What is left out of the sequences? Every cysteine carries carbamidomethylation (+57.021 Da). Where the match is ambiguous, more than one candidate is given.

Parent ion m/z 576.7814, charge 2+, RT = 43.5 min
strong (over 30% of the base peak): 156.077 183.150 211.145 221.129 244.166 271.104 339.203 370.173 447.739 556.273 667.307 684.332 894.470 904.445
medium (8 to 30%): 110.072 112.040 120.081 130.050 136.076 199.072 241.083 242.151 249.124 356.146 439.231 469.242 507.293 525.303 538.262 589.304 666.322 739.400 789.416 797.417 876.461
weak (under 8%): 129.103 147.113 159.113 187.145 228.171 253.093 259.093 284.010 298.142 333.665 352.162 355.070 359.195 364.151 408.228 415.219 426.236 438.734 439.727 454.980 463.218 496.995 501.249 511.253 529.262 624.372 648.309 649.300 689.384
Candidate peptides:
* [Acetyl]-SEPLQSVVDH (high)
Modified residues: acetylation on the N-terminus | Theoretical neutral mass: 1151.5459 Da | Precursor mass error: +2.1 ppm | Source protein: NFATC2-interacting protein (NFATC2IP, Q8NCF5) | Taxon: Homo sapiens | Precursor neutral mass: 1151.548 Da | Residues whose order the peaks leave open: L4-Q5
Interpreted peaks: 156.077 = y1, 271.104 = y2, 370.173 = y3, 469.242 = y4, 556.273 = y5, 797.417 = y7, 894.470 = y8, 447.739 = y8++, 130.050 = b1, 259.093 = b2, 356.146 = b3, 253.093 = y2-H2O, 352.162 = y3-H2O, 538.262 = y5-H2O, 667.307 = y6-NH3, 333.665 = y6-H2O++, 876.461 = y8-H2O, 438.734 = y8-H2O++, 241.083 = b2-H2O, 183.150 = internal PL-CO, 211.145 = internal PL, 242.151 = internal LQ, 339.203 = internal PLQ, 426.236 = internal PLQS, 525.303 = internal PLQSV, 624.372 = internal PLQSVV, 110.072 = imm H

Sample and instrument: Sample organism: Homo sapiens. Precursor fragmentation: HCD.